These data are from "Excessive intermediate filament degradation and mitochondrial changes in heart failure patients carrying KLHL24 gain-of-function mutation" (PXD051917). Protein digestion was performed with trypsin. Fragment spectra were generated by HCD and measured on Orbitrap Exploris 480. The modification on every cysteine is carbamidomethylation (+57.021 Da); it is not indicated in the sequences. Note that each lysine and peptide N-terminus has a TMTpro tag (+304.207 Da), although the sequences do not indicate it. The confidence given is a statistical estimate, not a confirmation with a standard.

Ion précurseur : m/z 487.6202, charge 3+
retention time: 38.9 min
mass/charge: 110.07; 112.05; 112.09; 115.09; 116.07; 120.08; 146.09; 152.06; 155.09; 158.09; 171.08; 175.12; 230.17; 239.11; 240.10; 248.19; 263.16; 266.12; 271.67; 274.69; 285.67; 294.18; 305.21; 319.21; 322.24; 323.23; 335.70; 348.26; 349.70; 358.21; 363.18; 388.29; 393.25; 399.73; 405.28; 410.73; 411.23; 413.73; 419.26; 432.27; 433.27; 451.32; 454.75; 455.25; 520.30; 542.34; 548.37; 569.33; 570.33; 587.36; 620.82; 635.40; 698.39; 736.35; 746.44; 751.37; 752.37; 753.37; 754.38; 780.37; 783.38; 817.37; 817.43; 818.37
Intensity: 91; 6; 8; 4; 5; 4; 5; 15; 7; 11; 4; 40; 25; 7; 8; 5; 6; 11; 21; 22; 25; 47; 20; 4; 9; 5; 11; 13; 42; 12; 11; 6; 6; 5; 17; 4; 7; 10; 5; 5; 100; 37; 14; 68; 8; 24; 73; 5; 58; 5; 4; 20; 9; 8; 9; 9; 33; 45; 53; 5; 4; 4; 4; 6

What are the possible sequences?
{"QHQQSPK": "99%"}

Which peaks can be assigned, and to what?
b1 = 433.27 | imm. H = 110.07 | y2 = 548.37 | b2 = 570.33 | b3++ = 349.70 | y1 = 451.32 | b2++ = 285.67 | a2 = 542.34 | y2++ = 274.69 | whole tag = 305.21 | y3 = 635.40 | a1 = 405.28 | int. HQ = 266.12 | b4++ = 413.73 | b3 = 698.39 | y4-NH3 = 746.44